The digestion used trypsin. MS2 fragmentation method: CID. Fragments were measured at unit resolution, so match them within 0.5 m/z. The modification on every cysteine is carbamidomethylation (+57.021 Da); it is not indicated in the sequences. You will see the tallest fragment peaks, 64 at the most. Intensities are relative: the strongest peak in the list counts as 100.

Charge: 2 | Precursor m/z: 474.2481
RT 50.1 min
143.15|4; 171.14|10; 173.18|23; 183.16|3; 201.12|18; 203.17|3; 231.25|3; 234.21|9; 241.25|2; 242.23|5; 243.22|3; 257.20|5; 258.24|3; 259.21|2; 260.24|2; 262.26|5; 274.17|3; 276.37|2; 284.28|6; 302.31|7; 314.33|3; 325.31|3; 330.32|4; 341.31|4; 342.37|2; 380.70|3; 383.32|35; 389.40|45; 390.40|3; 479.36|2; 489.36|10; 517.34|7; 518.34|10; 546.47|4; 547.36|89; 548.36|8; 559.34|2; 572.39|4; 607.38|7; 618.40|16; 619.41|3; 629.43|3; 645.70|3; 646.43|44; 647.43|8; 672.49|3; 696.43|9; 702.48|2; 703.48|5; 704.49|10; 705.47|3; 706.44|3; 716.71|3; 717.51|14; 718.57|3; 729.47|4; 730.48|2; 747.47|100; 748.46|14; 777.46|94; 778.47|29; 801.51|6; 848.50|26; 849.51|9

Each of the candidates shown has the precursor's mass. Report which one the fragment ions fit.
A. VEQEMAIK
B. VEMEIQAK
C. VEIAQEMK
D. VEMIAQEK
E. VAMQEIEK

VAMQEIEK (E). b and y ions matched in the spectrum: 4 for A, 4 for B, 3 for C, 4 for D and 12 for E.

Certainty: 99%
Fragment annotation: [(143.15, "a2"), (171.14, "b2"), (274.17, "a3"), (276.37, "y2"), (284.28, "b3-H2O"), (302.31, "b3"), (389.40, "y3 or y6(2+)"), (518.34, "y4"), (559.34, "b5"), (629.43, "y5-NH3"), (646.43, "y5"), (647.43, "y5 iso1"), (672.49, "b6"), (777.46, "y6"), (778.47, "y6 iso1"), (801.51, "b7"), (848.50, "y7"), (849.51, "y7 iso1")]